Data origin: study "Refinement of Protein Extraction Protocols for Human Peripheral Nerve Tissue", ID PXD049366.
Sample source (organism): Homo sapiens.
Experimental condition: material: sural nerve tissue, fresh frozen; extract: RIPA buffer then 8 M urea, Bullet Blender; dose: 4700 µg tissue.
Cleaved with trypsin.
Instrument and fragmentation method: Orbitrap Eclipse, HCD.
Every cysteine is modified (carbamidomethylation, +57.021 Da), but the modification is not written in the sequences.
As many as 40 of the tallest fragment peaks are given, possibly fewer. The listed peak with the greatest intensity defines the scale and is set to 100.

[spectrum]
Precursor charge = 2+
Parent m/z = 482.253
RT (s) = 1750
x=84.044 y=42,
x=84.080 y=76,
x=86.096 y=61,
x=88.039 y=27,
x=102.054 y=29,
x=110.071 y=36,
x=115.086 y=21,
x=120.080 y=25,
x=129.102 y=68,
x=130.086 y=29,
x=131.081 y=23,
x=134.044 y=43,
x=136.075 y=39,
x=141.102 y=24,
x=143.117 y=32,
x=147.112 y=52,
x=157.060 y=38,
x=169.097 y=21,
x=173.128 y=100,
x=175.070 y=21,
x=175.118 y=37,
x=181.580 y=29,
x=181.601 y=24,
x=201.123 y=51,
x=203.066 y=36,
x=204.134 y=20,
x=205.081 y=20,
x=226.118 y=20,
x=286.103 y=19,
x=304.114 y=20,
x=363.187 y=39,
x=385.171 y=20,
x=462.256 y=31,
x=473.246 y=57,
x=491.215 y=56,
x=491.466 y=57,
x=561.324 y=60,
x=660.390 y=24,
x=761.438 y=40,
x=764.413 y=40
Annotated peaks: y1 (147.112) | y3 (363.187) | y4 (462.256) | y5 (561.324) | y6 (660.390) | y7 (761.438) | b2 (203.066) | b3 (304.114) | y1-18 (129.102) | y1-17 (130.086) | b3-18 (286.103) | b4-18 (385.171) | a2 (175.070) | parent-18^2+ (473.246) | immonium E-18 (84.044) | immonium K-17 (84.080) | immonium D (88.039) | immonium E (102.054)
Shortlist:
1. SDTVVVSEK, 99%
Bond coverage: 6 of 8
Taxon: Homo sapiens
Precursor neutral mass: 962.491 Da
Specificity: one end was not made by the enzyme
Stretches of unproven order: S1-D2, S7-E8